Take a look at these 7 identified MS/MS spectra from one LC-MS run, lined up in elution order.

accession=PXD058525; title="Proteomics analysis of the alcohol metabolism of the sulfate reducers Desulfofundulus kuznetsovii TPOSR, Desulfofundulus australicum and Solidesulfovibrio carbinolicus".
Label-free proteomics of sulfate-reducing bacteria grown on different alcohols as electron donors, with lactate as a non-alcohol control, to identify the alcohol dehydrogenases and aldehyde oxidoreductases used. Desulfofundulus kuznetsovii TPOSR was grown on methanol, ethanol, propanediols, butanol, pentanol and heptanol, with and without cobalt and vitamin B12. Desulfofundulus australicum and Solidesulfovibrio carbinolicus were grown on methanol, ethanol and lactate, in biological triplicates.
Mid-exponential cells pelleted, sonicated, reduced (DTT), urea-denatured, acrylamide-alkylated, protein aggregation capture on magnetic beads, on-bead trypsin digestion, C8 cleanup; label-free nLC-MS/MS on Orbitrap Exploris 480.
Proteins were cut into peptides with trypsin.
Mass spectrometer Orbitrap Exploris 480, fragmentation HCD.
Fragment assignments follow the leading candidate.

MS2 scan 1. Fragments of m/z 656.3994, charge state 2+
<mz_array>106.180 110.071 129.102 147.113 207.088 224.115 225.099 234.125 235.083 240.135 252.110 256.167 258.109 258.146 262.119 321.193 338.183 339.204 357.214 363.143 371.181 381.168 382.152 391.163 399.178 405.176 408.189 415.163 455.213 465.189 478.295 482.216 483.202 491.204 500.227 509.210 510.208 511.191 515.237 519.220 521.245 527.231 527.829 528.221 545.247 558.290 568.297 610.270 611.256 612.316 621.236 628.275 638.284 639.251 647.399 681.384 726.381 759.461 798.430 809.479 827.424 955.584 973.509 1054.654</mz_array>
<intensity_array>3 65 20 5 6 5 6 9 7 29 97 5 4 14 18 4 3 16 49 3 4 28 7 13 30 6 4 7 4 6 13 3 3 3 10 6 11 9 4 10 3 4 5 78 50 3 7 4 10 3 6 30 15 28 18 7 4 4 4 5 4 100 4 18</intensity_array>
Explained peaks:
| m/z | ion |
|---|---|
| 147.113 | y1 +K |
| 759.461 | y6 |
| 955.584 | y8 +PV |
| 478.295 | y8 2+ |
| 1054.654 | y9 +V |
| 527.829 | y9 2+ |
| 258.146 | b2 +EK |
| 357.214 | b3 +V |
| 129.102 | y1-H2O |
| 240.135 | b2-H2O |
| 339.204 | b3-H2O |
| 647.399 | p-H2O 2+ |
| 455.213 | int(PVEE) |
| 568.297 | int(PVEEI) |
| 681.384 | int(PVEEIL) |
Candidate sequences:
  EKVPVEEILKK (90%)
Formula: C60H106N14O18 | Explained intensity: 32% | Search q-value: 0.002

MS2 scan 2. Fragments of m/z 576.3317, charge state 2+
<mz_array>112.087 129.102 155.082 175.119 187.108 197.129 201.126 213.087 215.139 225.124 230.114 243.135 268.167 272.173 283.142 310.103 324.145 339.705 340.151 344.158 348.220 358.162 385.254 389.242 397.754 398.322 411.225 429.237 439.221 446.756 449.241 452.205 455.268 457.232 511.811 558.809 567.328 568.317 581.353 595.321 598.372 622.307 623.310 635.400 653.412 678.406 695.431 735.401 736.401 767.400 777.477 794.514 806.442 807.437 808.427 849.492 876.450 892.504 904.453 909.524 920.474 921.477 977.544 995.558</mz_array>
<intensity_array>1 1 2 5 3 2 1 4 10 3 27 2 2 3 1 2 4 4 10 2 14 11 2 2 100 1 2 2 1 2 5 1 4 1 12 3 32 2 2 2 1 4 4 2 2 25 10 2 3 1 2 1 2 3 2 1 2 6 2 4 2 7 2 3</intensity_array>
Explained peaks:
| m/z | ion |
|---|---|
| 175.119 | y1 +R |
| 272.173 | y2 +P |
| 385.254 | y3 +L |
| 598.372 | y5 +GR |
| 695.431 | y6 +P |
| 348.220 | y6 2+ |
| 794.514 | y7 +V |
| 397.754 | y7 2+ |
| 909.524 | y8 +D |
| 455.268 | y8 2+ |
| 511.811 | y9 2+ +I |
| 243.135 | b2 +EI |
| 358.162 | b3 +D |
| 457.232 | b4 +V |
| 767.400 | b7 +PGR |
| 977.544 | b9 +LP |
| 581.353 | y5-NH3 |
| 678.406 | y6-NH3 |
| 339.705 | y6-NH3 2+ |
| 777.477 | y7-NH3 |
| 389.242 | y7-NH3 2+ |
| 892.504 | y8-NH3 |
| 446.756 | y8-NH3 2+ |
| 225.124 | b2-H2O |
| 340.151 | b3-H2O |
| 439.221 | b4-H2O |
| 215.139 | a2 |
| 429.237 | a4 |
| 567.328 | p-H2O 2+ |
| 155.082 | int(PG) |
| 197.129 | int(VP) |
| 112.087 | immonium R-NH3 |
Candidate sequences:
  EIDVPGRLPR (99%)
Formula: C50H86N16O15 | Explained intensity: 73% | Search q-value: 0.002

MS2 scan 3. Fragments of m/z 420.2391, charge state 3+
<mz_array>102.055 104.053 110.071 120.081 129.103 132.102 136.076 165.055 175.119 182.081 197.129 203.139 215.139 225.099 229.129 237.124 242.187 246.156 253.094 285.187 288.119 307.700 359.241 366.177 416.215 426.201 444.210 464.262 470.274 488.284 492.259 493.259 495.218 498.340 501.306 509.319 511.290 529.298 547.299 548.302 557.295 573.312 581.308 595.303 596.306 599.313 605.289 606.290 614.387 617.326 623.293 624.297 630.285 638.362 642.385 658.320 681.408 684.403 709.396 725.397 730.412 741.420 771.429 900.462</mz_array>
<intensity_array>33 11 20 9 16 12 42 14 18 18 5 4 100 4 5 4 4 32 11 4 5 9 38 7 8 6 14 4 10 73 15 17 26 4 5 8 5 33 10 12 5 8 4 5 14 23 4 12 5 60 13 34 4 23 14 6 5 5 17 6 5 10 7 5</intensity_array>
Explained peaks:
| m/z | ion |
|---|---|
| 175.119 | y1 +R |
| 246.156 | y2 +A |
| 359.241 | y3 +I |
| 488.284 | y4 +E |
| 617.326 | y5 +E |
| 730.412 | y6 +L |
| 573.312 | y10 2+ |
| 242.187 | b2 +IK |
| 529.298 | b5 +ESA |
| 642.385 | b6 +L |
| 771.429 | b7 +E |
| 900.462 | b8 +E |
| 229.129 | y2-NH3 |
| 470.274 | y4-H2O |
| 599.313 | y5-H2O |
| 511.290 | b5-H2O |
| 501.306 | a5 |
| 614.387 | a6 |
| 288.119 | int(ESA) |
| 416.215 | int(KESA) |
| 102.055 | immonium E |
Candidate sequences:
  IKESALEEIAR (99%)
Formula: C54H95N15O19 | Explained intensity: 41% | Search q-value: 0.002

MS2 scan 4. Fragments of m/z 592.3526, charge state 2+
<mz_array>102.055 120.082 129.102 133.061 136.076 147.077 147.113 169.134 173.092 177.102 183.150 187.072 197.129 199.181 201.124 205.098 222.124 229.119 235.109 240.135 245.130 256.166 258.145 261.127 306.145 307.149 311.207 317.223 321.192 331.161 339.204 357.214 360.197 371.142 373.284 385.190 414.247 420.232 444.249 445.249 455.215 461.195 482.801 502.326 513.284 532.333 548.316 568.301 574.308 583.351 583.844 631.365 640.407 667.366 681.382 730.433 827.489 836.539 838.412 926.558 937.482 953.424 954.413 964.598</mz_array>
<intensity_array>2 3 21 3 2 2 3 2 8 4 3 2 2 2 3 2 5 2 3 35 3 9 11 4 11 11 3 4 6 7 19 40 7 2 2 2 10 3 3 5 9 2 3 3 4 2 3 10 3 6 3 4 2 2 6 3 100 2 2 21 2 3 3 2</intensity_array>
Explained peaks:
| m/z | ion |
|---|---|
| 147.113 | y1 +K |
| 373.284 | y3 +IL |
| 502.326 | y4 +E |
| 631.365 | y5 +E |
| 730.433 | y6 +V |
| 827.489 | y7 +P |
| 414.247 | y7 2+ |
| 926.558 | y8 +V |
| 258.145 | b2 +EK |
| 357.214 | b3 +V |
| 129.102 | y1-H2O |
| 240.135 | b2-H2O |
| 339.204 | b3-H2O |
| 102.055 | a1 |
| 583.351 | p-H2O 2+ |
| 583.844 | p-NH3 2+ |
| 169.134 | int(VP-CO) |
| 197.129 | int(VP) |
| 201.124 | int(VE-CO) |
| 229.119 | int(VE) |
| 455.215 | int(PVEE) |
| 568.301 | int(PVEEI) |
| 681.382 | int(PVEEIL) |
Candidate sequences:
  EKVPVEEILK (99%)
Formula: C54H94N12O17 | Explained intensity: 68% | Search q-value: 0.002

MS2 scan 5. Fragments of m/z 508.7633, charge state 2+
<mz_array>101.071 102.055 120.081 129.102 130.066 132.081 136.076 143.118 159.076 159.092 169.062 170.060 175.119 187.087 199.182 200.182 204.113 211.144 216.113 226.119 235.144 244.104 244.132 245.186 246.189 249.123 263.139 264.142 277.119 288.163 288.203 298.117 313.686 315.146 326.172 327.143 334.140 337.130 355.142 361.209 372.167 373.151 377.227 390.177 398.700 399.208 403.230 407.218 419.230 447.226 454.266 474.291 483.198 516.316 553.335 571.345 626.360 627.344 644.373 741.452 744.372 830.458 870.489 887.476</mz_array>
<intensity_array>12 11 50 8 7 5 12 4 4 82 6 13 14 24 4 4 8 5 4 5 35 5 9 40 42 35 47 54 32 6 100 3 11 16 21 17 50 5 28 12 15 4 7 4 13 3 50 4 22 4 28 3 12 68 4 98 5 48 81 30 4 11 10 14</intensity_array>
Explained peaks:
| m/z | ion |
|---|---|
| 175.119 | y1 +R |
| 288.203 | y2 +I |
| 403.230 | y3 +D |
| 516.316 | y4 +L |
| 644.373 | y5 +Q |
| 830.458 | y6 +W |
| 887.476 | y7 +G |
| 373.151 | b3 +EGW |
| 626.360 | y5-H2O |
| 627.344 | y5-NH3 |
| 313.686 | y5-H2O 2+ |
| 407.218 | y6-NH3 2+ |
| 169.062 | b2-H2O |
| 355.142 | b3-H2O |
| 483.198 | b4-H2O |
| 102.055 | a1 |
| 159.076 | a2 |
| 372.167 | int(GWQ) |
| 101.071 | immonium Q |
| 159.092 | immonium W |
Candidate sequences:
  EGWQLDIR (99%)
Formula: C45H69N13O14 | Explained intensity: 42% | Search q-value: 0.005

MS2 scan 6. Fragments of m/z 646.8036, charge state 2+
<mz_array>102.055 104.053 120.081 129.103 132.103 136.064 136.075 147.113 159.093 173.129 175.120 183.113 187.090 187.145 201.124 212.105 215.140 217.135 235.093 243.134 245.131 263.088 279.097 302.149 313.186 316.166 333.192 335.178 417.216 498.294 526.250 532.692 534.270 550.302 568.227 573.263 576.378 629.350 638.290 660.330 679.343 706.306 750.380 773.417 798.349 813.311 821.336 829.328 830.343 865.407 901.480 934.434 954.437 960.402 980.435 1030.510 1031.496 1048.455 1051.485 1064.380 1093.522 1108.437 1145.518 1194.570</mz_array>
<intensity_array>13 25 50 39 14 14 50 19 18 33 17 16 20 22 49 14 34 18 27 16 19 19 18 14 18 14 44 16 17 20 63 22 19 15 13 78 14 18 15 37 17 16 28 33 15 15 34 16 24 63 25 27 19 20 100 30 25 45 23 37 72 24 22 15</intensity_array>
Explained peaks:
| m/z | ion |
|---|---|
| 175.120 | y1 +R |
| 660.330 | y5 |
| 773.417 | y6 +I |
| 901.480 | y7 +Q |
| 1030.510 | y8 +E |
| 263.088 | b2 +MM |
| 235.093 | a2 |
| 638.290 | p-NH3 2+ |
| 102.055 | immonium E |
| 104.053 | immonium M |
Candidate sequences:
  MMEQIEQEVR (90%)
Formula: C52H89N15O19S2 | Explained intensity: 14% | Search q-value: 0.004

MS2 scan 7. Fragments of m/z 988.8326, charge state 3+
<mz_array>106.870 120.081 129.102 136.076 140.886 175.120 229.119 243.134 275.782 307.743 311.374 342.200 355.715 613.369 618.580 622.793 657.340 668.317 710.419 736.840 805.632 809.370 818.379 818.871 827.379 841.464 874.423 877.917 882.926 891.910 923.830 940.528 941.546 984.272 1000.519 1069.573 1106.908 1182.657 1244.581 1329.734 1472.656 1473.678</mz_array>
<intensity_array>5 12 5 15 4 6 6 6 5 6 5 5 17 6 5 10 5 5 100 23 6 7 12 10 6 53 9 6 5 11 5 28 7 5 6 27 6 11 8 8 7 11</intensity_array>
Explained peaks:
| m/z | ion |
|---|---|
| 175.120 | y1 +R |
| 613.369 | y5 |
| 710.419 | y6 +P |
| 355.715 | y6 2+ |
| 841.464 | y7 +M |
| 940.528 | y8 +V |
| 1069.573 | y9 +E |
| 1182.657 | y10 +L |
| 1329.734 | y11 +F |
| 1000.519 | b9 |
| 1244.581 | b11 +ED |
| 622.793 | b11 2+ |
| 736.840 | b13 2+ +ID |
| 818.379 | b14 2+ +Y |
| 891.910 | b15 2+ +F |
| 809.370 | b14-H2O 2+ |
| 229.119 | int(DI) |
| 243.134 | int(LE) |
| 120.081 | immonium F |
| 136.076 | immonium Y |
Candidate sequences:
  ITLGRDNTEEDIDYFLEVMPPIVER (90%)
Formula: C131H206N32O44S | Explained intensity: 74% | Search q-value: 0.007